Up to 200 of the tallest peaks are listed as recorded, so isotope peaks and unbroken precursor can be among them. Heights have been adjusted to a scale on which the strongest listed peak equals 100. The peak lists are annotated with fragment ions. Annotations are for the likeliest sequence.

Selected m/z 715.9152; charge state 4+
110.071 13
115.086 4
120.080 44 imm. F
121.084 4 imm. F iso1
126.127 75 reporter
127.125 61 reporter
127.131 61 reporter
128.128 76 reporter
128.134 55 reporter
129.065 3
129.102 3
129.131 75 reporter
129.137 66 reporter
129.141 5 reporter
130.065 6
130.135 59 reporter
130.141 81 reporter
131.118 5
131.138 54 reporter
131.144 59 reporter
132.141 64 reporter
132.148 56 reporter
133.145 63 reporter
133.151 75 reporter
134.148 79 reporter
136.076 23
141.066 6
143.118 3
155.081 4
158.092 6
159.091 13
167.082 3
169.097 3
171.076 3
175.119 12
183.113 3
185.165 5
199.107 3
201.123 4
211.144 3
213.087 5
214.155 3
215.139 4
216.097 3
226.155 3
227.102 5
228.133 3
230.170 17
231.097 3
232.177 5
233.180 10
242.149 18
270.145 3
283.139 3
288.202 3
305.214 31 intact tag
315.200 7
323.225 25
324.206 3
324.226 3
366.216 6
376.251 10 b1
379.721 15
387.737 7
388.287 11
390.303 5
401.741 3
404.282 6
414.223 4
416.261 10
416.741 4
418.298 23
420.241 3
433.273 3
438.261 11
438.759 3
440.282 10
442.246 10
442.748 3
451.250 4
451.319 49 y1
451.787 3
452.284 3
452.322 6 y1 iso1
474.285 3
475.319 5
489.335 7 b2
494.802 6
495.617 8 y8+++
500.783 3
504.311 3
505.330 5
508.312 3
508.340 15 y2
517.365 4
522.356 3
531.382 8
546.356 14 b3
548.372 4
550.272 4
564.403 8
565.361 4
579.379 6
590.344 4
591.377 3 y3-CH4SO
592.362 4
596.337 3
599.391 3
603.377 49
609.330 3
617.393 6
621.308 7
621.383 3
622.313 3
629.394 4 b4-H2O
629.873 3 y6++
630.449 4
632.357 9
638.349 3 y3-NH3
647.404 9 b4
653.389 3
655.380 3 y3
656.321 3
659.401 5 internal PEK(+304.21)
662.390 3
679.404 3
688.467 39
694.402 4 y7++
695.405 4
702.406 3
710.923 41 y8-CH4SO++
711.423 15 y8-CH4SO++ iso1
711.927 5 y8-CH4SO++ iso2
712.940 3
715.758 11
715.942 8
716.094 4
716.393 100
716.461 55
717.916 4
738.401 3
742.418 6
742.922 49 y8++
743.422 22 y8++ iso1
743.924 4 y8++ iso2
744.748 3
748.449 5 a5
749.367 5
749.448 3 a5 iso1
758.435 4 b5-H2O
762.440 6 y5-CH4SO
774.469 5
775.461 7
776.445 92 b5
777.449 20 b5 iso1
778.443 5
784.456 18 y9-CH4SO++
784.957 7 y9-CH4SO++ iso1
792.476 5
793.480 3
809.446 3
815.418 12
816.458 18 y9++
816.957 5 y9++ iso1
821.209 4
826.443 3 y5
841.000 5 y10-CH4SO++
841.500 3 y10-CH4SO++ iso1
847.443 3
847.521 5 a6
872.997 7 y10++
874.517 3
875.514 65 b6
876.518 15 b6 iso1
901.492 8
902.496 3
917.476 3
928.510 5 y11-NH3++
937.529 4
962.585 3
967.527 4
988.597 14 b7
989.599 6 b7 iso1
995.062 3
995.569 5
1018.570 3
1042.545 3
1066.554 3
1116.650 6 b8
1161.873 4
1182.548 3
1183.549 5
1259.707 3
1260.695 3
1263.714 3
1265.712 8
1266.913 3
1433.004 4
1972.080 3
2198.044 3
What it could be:
* (+304.21)-ALGTEVIQLFPEK(+304.21)GNM(+15.99)GK(+304.21) [99%]
Modifications: a TMTpro tag on the N-terminus, a TMTpro tag on K13, oxidation on M16 and a TMTpro tag on K18; Formula: C110[13C]21H217N25[15N]6O36S; Calculated mass: 2859.6350 Da; Explained intensity: 65%; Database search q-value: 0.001; Protein: Apoptosis-inducing factor 1, mitochondrial (AIFM1, O95831); Protein positions: 325-342; Measured neutral mass: 2859.632 Da; Order taken from the database: G14-N15

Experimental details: In terms of species, the sample is from Homo sapiens. Digestion: trypsin. The fragmentation method was HCD, and the measurements were made on Orbitrap Exploris 480.